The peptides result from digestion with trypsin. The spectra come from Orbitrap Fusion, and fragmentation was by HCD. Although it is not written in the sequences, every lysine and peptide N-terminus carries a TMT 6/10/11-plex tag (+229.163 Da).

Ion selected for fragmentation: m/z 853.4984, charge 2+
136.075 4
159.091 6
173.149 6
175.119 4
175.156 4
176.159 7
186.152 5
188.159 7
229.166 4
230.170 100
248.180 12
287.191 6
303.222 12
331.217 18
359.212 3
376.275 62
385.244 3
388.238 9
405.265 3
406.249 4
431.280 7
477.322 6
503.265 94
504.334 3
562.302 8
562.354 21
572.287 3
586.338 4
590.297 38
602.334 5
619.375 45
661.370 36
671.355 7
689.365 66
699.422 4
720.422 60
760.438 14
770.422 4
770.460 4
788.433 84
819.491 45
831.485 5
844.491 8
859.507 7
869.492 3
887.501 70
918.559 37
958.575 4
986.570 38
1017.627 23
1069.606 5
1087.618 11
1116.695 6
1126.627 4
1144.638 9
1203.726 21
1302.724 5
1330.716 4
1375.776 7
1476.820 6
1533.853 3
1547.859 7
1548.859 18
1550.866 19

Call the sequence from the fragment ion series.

The precursor, m/z 853.4984 with charge state 2+, has neutral mass 1704.982 Da.

From a start of water plus a proton (19.018), the y ions read from the C-terminal end:
y1 376.275: +357.257 = K(+229.16)
y2 562.354: +186.079 = W
y3 619.375: +57.021 = G
y4 720.422: +101.047 = T
y5 819.491: +99.069 = V
y6 918.559: +99.068 = V
y7 1017.627: +99.068 = V
y8 1116.695: +99.068 = V
y9 1203.726: +87.031 = S
y11 1375.776: +172.050 = a mass that would fit D + G
Beyond the last y ion, up to the whole peptide (MH+): 330.21 = T with the terminal +229.16

Take a proton (1.007) as the start and read the b series from the N-terminus:
b1 331.217: +330.210 = T with the terminal +229.16
b2 388.238: +57.021 = G
b3 503.265: +115.027 = D
b4 590.297: +87.032 = S
b5 689.365: +99.068 = V
b6 788.433: +99.068 = V
b7 887.501: +99.068 = V
b8 986.570: +99.069 = V
b9 1087.618: +101.048 = T
b10 1144.638: +57.020 = G
b11 1330.716: +186.078 = W
Remaining mass between the last b ion and MH+ - H2O: 357.26 = K(+229.16)

Sequence matched: TGDSVVVVTGWK (theoretical mass 1704.982 Da).

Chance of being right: 99%
Labelled peaks: imm W 159.091 | intact tag 230.170 | a1 303.222 | b1 331.217 | y1 376.275 | int(SVVV) 385.244 | b2 388.238 | b3 503.265 | a4 562.302 | y2 562.354 | b4-18 572.287 | b4 590.297 | y3 619.375 | a5 661.370 | b5-18 671.355 | b5 689.365 | y4 720.422 | a6 760.438 | b6-18 770.422 | b6 788.433 | y5 819.491 | prec-18^2 844.491 | a7 859.507 | b7-18 869.492 | b7 887.501 | y6 918.559 | a8 958.575 | b8 986.570 | y7 1017.627 | b9-18 1069.606 | b9 1087.618 | y8 1116.695 | b10-18 1126.627 | b10 1144.638 | y9 1203.726 | a11 1302.724 | b11 1330.716 | y11 1375.776